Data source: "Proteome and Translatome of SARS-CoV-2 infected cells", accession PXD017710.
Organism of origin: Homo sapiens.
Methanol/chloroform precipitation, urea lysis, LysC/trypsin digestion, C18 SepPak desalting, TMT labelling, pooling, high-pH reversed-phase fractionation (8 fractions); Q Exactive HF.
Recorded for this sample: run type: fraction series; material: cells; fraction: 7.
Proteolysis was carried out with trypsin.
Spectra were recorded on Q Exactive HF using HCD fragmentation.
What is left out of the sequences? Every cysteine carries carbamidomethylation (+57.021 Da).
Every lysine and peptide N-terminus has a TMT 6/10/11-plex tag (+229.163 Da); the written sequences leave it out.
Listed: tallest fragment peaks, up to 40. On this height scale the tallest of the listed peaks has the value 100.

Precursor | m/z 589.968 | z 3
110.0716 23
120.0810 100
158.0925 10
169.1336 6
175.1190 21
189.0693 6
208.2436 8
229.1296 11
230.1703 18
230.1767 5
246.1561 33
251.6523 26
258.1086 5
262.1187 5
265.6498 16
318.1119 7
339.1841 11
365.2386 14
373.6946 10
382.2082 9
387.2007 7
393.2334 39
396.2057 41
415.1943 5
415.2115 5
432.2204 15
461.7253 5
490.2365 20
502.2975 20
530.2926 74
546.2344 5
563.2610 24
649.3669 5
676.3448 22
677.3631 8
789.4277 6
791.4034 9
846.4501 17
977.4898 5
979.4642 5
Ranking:
1. YHFNMGLLMGEAR: 99%
Theoretical neutral mass: 1766.8799 Da
Order not fixed by the main ion series: G10-E11
Fragment matches: 120.0810 imm(F), 530.2926 b(2), 396.2057 b(4)²⁺, 393.2334 b(1), 246.1561 y(2), 563.2610 y(5), 110.0716 imm(H), 676.3448 y(6), 175.1190 y(1), 490.2365 b(6)²⁺, 502.2975 a(2), 230.1703 cleaved tag, 846.4501 y(8), 265.6498 b(2)²⁺, 432.2204 y(4), 365.2386 a(1), 229.1296 y(2)-NH3, 339.1841 b(3)²⁺, 158.0925 y(1)-NH3, 791.4034 b(4), 677.3631 b(3), 387.2007 b(4)-H2O²⁺, 318.1119 int MGE, 189.0693 int MG, 789.4277 y(7), 977.4898 y(9), 979.4642 b(6), 649.3669 a(3), 461.7253 b(5)²⁺, 415.1943 y(4)-NH3, 546.2344 y(5)-NH3, 258.1086 int GEA, 262.1187 int FN, 415.2115 y(8)-NH3²⁺